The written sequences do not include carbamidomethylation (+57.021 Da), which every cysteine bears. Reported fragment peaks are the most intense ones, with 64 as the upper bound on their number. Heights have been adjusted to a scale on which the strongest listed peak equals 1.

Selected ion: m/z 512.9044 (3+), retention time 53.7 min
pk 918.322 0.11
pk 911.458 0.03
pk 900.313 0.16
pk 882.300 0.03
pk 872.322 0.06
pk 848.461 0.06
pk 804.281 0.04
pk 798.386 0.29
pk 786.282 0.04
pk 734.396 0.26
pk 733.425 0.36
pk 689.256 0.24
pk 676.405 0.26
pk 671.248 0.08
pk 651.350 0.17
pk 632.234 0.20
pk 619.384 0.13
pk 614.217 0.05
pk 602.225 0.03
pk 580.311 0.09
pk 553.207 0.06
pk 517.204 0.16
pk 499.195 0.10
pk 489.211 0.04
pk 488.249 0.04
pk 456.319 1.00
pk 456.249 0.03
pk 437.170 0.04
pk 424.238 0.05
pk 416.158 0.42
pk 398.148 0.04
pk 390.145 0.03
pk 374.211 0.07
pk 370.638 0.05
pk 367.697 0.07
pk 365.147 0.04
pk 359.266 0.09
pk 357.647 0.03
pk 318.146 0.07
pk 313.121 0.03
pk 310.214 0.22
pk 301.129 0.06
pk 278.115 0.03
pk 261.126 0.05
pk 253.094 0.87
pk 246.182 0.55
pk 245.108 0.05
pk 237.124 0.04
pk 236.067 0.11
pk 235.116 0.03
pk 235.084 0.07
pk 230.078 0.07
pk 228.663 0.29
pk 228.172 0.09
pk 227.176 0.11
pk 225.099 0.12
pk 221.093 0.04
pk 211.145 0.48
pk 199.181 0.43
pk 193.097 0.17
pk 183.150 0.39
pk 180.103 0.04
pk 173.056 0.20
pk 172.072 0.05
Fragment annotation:
ion	m/z
int DG	173.056
int PI-CO	183.150
int GY-CO	193.097
int PI	211.145
int GY	221.093
a(2)	225.099
y(2)-H2O	228.172
y(4)^2	228.663
int GN[Deamidated]G	230.078
b(2)-H2O	235.084
y(2)	246.182
b(2)	253.094
int YP	261.126
int GGY	278.115
int HY	301.129
int PIV	310.214
int GYP	318.146
y(3)	359.266
int YPI	374.211
b(3)-H2O	398.148
b(3)	416.158
int YTDG	437.170
y(4)	456.319
a(4)	489.211
b(4)-H2O	499.195
b(4)	517.204
b(5)-H2O	614.217
y(5)	619.384
b(5)	632.234
b(6)-H2O	671.248
y(6)	676.405
b(6)	689.256
y(7)	733.425
b(7)	804.281
y(8)	848.461
b(9)-H2O	900.313
b(9)	918.322
Candidate sequences: {"DHYTDGN[Deamidated]GGYPIVK": 0.99}
Modified residues: deamidation on N7 | Calculated mass: 1535.6892 Da | Precursor error: +1.4 ppm | Explained intensity: 76% | Bonds covered: 11 of 13 | Neutral mass: 1535.691 Da | Residues whose order the peaks leave open: D1-H2, V13-K14

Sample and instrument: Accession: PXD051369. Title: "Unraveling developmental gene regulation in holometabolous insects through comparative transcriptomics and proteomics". Sample origin: Bombyx mori. Recorded for this sample: material: whole animal; time: pupa, day 3 post-pupation; stage: pupa. Proteolytic enzyme: trypsin. Spectra were acquired by HCD fragmentation; the instrument was Orbitrap Exploris 480.